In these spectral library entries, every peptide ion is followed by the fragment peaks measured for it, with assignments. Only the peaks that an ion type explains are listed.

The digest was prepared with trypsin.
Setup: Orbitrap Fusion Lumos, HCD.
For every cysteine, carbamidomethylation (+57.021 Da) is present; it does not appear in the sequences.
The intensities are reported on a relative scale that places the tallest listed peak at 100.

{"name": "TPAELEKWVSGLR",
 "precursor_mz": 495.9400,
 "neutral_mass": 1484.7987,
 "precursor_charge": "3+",
 "mass": [159.092,171.113,175.120,199.108,288.204,345.226,432.258,462.259,531.327,544.318,608.840,644.358,692.885,693.386,717.406],
 "rel": [47,48,35,25,17,17,100,61,66,19,22,55,29,29,51],
 "assignment": ["imm W","a2","y1","b2","y2","y3","y4","y12+++","y5","y9++","y10++","y11++","y12++","y12++ isotope","y6"]}
P(correct): 99%

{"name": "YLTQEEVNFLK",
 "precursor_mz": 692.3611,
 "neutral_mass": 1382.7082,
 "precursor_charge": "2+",
 "mass": [120.081,129.103,130.087,136.076,147.113,215.140,230.114,249.161,260.198,277.156,343.163,521.310,620.379,749.422,878.464,989.502,1006.524,1107.571],
 "rel": [32,25,12,100,22,12,17,93,9,30,22,16,11,15,31,10,11,34],
 "assignment": ["imm F","y1-H2O","y1-NH3","imm Y","y1","internal-LT","internal-TQ","a2","y2","b2","internal-EVN","y4","y5","y6","y7","y8-NH3","y8","y9"]}
P(correct): 99%